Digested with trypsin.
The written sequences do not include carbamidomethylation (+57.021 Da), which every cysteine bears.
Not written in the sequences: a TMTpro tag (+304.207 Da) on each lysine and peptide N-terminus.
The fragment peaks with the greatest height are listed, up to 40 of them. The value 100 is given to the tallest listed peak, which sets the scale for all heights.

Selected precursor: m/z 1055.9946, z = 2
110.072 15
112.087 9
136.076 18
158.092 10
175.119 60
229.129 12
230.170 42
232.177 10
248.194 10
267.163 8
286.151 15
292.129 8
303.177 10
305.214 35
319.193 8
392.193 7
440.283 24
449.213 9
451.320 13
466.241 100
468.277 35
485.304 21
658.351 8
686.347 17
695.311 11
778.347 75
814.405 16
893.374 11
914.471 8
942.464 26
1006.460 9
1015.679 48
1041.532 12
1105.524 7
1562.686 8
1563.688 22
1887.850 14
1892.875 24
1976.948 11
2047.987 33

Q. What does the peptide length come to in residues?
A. It contains 13 residues.

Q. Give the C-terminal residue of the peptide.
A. Arginine (R).

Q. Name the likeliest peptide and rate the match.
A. YW(+31.99)QQVIDM(+15.99)NDYQR (90%)

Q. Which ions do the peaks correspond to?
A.
mz,ion
112.087,immonium R-NH3
136.076,immonium Y
158.092,y1-NH3
175.119,y1
286.151,y2-NH3
292.129,internal YQ
303.177,y2
305.214,cleaved tag
440.283,a1
449.213,y3-NH3
466.241,y3
468.277,b1
658.351,a2
686.347,b2
695.311,y5
778.347,y6-CH4SO
814.405,b3
893.374,y7-CH4SO
914.471,a4
942.464,b4
1006.460,y8-CH4SO
1041.532,b5
1105.524,y9-CH4SO

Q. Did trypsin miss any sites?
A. No.

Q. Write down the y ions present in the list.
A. y1, y2, y3 and y5.

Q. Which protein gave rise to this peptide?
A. UDP-glucose 6-dehydrogenase (UGDH, O60701), residues 299 to 311.